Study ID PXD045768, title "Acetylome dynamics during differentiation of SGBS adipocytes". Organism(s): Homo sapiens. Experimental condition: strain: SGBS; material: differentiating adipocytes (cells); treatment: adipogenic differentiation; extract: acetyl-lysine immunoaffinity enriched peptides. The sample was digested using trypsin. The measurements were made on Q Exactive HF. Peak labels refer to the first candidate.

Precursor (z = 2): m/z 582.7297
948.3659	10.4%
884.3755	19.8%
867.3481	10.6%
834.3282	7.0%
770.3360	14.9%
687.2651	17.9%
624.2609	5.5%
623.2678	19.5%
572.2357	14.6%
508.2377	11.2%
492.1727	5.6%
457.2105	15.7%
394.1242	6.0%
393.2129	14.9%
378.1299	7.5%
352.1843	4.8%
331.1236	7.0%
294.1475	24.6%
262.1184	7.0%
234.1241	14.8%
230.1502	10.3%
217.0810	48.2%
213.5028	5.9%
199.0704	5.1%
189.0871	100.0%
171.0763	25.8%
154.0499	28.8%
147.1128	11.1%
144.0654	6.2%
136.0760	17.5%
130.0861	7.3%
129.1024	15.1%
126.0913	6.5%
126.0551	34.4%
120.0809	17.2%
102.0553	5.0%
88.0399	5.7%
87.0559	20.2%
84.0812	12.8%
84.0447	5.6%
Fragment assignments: 147.11 [y1] | 294.15 [y2] | 457.21 [y3] | 572.24 [y4] | 687.27 [y5] | 834.33 [y6] | 948.37 [y7] | 217.08 [b2] | 331.12 [b3] | 129.10 [y1-H2O] | 130.09 [y1-NH3] | 230.15 [y2-CH4SO] | 393.21 [y3-CH4SO] | 508.24 [y4-CH4SO] | 623.27 [y5-CH4SO] | 770.34 [y6-CH4SO] | 884.38 [y7-CH4SO] | 199.07 [b2-H2O] | 189.09 [a2] | 234.12 [internal-NF-CO] | 262.12 [internal-NF] | 378.13 [internal-FDD] | 394.12 [internal-DDY] | 492.17 [internal-NFDD] | 84.04 [imm E-H2O] | 84.08 [imm K-NH3] | 87.06 [imm N] | 88.04 [imm D] | 102.06 [imm E] | 120.08 [imm F] | 136.08 [imm Y]
Sequence: SENFDDYM[Oxidation]K
How sure: 0.99
Competing matches: nothing close
Modified residues: oxidation on M8; Chemical formula: C49H69N11O20S; Theoretical neutral mass: 1163.4441 Da; Precursor mass error: +0.6 ppm; Explained intensity: 80%; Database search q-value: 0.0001; Measured neutral mass: 1163.445 Da; Stretches of unproven order: S1-E2